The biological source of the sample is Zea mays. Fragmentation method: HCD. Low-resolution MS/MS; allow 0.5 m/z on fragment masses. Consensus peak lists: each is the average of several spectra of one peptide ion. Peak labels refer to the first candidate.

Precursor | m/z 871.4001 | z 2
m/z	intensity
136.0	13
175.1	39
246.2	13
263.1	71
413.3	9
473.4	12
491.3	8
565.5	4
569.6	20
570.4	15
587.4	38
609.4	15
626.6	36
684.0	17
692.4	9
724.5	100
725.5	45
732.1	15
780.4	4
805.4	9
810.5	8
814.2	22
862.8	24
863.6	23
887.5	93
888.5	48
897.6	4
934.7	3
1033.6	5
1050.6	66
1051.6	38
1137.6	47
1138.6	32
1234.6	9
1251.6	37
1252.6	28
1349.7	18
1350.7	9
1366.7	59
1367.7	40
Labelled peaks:
- 175.1: y1 +R
- 246.2: y2 +A
- 473.4: y4 +NL
- 587.4: y5 +N
- 724.5: y6 +H
- 887.5: y7 +Y
- 1050.6: y8 +Y
- 1137.6: y9 +S
- 569.6: y9++
- 1251.6: y10 +N
- 626.6: y10++
- 1366.7: y11 +D
- 684.0: y11++
- 814.2: y13++ +FL
- 263.1: b2 +DF
- 491.3: b4 +LD
- 692.4: b6 +NS
- 1033.6: y8-NH3
- 1234.6: y10-NH3
- 1349.7: y11-NH3
- 136.0: immonium Y
- 725.5: y6 isotope
- 888.5: y7 isotope
- 1051.6: y8 isotope
- 1138.6: y9 isotope
- 1252.6: y10 isotope
- 1350.7: y11-NH3 isotope
- 1367.7: y11 isotope
Proposed peptide: DFLDNSYYHNNLAR
Confidence in the match: confident
PTMs: none; Theoretical neutral mass: 1740.7856 Da; Share of listed intensity explained: 88%; Backbone bonds with an ion: 12 of 13